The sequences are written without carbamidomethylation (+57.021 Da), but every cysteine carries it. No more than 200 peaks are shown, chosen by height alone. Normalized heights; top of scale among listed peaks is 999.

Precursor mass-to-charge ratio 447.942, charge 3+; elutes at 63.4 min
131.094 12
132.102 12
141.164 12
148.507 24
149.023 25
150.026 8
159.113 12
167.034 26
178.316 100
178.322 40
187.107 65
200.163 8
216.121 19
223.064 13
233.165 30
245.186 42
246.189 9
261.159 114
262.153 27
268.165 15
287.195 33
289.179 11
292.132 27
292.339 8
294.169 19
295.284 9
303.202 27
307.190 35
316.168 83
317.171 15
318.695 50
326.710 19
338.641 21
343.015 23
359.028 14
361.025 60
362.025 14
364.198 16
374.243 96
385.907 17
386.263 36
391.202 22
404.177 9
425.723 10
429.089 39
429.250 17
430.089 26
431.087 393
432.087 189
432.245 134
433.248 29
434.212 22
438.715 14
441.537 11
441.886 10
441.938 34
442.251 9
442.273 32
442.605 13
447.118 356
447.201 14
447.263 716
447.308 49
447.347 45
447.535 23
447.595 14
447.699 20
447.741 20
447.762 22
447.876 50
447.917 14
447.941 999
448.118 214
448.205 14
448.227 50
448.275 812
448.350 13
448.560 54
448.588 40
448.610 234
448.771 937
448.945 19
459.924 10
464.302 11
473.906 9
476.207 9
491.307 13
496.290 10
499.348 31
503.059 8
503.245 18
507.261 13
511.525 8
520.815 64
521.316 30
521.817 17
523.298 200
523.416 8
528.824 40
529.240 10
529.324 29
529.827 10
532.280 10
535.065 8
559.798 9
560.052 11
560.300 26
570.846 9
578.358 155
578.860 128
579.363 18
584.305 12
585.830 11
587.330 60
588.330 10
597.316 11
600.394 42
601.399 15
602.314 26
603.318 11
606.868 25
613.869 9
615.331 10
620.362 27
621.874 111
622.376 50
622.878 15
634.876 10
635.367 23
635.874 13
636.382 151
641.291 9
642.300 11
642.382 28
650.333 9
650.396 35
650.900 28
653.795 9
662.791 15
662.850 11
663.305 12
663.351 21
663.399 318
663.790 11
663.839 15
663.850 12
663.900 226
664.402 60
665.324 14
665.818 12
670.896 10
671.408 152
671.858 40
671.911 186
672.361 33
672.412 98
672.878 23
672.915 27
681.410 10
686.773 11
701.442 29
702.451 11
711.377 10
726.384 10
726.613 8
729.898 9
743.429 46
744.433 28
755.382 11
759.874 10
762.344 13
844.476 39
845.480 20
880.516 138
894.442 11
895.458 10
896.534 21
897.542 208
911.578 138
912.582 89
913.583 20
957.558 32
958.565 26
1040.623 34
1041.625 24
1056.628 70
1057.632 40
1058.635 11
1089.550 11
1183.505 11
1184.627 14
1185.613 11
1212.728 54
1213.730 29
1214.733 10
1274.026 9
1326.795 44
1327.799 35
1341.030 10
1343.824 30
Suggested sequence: VSVALIEGQLGKK
Assignment confidence: fairly high, 85%
Close rivals: none of these - very low, 15%
Modifications: none
Bonds covered: 5 of 12
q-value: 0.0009
Order not fixed by the main ion series: L5-K12
Peak assignments: 447.941 precursor(3+), 671.911 precursor(2+)+i, 578.358 y11(2+), 671.408 precursor(2+), 578.860 y11(2+)+i, 621.874 y12(2+), 672.412 precursor(2+)+2i, 374.243 c4, 187.107 b2, 520.815 z10(2+), 1212.728 c12, 622.376 y12(2+)+i, 528.824 y10(2+), 307.190 y6-17(2+), 1040.623 z10, 441.938 precursor-18(3+), 442.273 precursor-18(3+)+i, 521.316 z10(2+)+i, 1213.730 c12+i, 529.324 y10(2+)+i, 672.915 precursor(2+)+3i, 303.202 c3, 606.868 c12(2+), 1041.625 z10+1, 579.363 y11(2+)+2i, 385.907 y11(3+), 521.817 z10(2+)+2i, 622.878 y12(2+)+2i, 268.165 b3-18, 442.605 precursor-18(3+)+2i, 131.094 z1, 159.113 a2, 529.827 y10(2+)+2i, 1214.733 c12+2i, 613.869 z12(2+)

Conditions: Experimental condition: organism: Homo sapiens; method: Orbitrap Fusion Lumos, trypsin digest, EThcD. Protease for the digest: trypsin. The method of fragmentation was EThcD.